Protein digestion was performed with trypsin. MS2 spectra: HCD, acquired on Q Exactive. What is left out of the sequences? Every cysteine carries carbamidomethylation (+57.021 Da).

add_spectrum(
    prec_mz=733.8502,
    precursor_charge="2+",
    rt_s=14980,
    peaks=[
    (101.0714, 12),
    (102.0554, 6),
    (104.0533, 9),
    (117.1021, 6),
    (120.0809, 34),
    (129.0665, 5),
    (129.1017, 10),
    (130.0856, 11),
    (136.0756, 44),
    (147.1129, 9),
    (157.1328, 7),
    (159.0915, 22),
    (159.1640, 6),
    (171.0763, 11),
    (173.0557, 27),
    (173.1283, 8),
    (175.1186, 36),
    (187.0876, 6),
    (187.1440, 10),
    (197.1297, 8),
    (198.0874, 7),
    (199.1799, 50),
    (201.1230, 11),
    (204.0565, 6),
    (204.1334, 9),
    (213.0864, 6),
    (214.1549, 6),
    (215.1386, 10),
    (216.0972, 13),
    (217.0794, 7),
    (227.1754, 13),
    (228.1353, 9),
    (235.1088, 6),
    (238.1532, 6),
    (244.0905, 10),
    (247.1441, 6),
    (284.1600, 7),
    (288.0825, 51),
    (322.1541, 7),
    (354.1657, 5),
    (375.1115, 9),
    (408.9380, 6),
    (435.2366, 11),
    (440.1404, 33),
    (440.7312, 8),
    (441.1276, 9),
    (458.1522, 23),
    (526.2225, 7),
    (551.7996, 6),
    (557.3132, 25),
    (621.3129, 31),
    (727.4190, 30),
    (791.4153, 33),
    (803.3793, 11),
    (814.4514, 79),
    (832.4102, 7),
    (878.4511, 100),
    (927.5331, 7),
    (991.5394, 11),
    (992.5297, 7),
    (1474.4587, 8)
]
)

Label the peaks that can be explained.
175.1186	y1
322.1541	y2
435.2366	y3
621.3129	y4
791.4153	y6
878.4511	y7
991.5394	y8
173.0557	b2
288.0825	b3
375.1115	b4
727.4190	y6-CH4SO
814.4514	y7-CH4SO
927.5331	y8-CH4SO
458.1522	b5-H2O
104.0533	immonium M
159.0915	immonium W

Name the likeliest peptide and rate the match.
DGDSTISGIWIM(ox)R
Match probability: 0.99

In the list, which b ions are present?
b2, b3 and b4.

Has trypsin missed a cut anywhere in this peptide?
None were missed.

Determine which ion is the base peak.
m/z 878.4511 = y7; the last 7 residues (SGIWIMR), charge 1+.

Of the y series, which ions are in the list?
y1, y2, y3, y4, y6, y7 and y8.